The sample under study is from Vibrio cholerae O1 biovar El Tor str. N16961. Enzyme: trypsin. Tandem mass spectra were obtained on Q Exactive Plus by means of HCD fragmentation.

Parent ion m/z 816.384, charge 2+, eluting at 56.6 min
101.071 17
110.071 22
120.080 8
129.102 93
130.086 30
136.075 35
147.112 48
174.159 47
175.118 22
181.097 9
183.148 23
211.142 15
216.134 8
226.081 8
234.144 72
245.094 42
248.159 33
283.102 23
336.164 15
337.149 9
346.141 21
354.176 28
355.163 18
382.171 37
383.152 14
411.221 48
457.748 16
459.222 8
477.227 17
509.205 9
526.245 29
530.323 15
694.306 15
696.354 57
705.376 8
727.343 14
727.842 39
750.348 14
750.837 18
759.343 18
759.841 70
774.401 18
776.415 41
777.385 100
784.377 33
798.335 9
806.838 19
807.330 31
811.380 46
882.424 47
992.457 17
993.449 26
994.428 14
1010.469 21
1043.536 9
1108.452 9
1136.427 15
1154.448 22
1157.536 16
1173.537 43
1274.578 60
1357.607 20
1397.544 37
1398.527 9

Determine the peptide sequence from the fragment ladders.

The precursor at m/z 816.384, charge 2+, has a neutral mass of 1630.753 Da.

y ions in order from the C-terminus, measured from water plus a proton (19.018):
y1 147.112: +128.094 = K
y2 248.159: +101.047 = T
y3 411.221: +163.062 = Y
y4 526.245: +115.024 = D
y6 696.354: +170.109 = a gap that could be A + V, or G + L/I
y7 811.380: +115.026 = possibly D
y8 882.424: +71.044 = A
y9 1010.469: +128.045 = Q
y10 1173.537: +163.068 = Y
y11 1274.578: +101.041 = T
Step from the final y ion to the whole peptide (MH+): 357.18 = an unresolved gap

b series read N-terminus first; origin at a proton (1.007):
b2 211.142: +210.135 = a gap that could be L/I + P
b4 459.222: +248.080 = a gap that could be M(+15.99) + T
b6 750.348: +291.126 = a gap that could be Q + Y

From b 211.142, y 1274.578 and the neutral mass: 147.05 = M(+15.99)

These steps get as far as [210.135 Da]M[+15.9949]TYQA[115.026 Da][170.109 Da]DYTK, leaving the gaps open.

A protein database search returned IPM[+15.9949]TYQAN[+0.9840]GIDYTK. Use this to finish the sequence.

210.135 = IP (calculated 210.137)
115.026 = N[+0.9840] (calculated 115.027)
170.109 = GI (calculated 170.106)
Calculated mass 1630.755 Da; observed 1630.753 Da.

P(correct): 0.99
Fragment assignments: 129.102 (y1-H2O), 759.841 (y13 2+), 1274.578 (y11), 696.354 (y6), 147.112 (y1), 411.221 (y3), 882.424 (y8), 811.380 (y7), 1173.537 (y10), 727.842 (y13-CH4SO 2+), 136.075 (immonium Y), 784.377 (p-CH4SO 2+), 248.159 (y2), 130.086 (y1-NH3), 526.245 (y4), 183.148 (a2), 346.141 (internal-PM[+15.9949]T), 1010.469 (y9), 750.837 (y13-H2O 2+), 101.071 (immonium Q), 992.457 (y9-H2O), 1157.536 (b11-CH4SO), 211.142 (b2), 750.348 (b6), 509.205 (internal-PM[+15.9949]TY), 459.222 (b4)